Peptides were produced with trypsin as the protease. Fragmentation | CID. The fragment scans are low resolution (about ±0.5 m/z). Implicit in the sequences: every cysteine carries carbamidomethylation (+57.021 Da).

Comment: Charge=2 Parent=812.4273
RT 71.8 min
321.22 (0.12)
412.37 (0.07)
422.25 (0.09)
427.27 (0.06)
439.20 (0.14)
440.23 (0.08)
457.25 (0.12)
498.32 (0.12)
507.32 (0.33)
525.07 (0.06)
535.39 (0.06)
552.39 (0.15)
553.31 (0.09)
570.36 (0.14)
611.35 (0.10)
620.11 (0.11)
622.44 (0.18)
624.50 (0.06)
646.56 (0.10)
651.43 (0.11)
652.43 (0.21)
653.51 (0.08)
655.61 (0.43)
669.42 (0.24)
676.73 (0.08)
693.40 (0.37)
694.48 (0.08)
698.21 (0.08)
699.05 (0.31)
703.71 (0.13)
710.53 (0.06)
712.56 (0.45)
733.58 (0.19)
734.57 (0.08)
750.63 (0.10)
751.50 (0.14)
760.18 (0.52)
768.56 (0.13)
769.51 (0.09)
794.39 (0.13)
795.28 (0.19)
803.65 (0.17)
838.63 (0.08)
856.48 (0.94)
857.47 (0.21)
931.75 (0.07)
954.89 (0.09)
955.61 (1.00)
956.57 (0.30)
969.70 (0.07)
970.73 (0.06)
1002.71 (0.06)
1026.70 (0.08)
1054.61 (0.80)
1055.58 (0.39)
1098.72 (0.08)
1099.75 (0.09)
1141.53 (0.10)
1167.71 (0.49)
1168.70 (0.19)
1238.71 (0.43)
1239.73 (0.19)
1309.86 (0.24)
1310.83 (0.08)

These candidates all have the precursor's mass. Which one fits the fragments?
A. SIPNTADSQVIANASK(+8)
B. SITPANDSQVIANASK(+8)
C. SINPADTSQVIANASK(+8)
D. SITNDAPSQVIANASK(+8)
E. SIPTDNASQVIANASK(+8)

C

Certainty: secure
Annotation:
m/z 427.27: y4
m/z 498.32: y5
m/z 611.35: y6
m/z 710.53: y7
m/z 838.63: y8
m/z 1026.70: y10
m/z 1141.53: y11
m/z 1309.86: y13
m/z 655.61: y13^2
m/z 712.56: y14^2
m/z 412.37: b4
m/z 699.05: b7
m/z 570.36: a6
m/z 1098.72: a11
m/z 803.65: prec-H2O^2
m/z 1310.83: y13 13C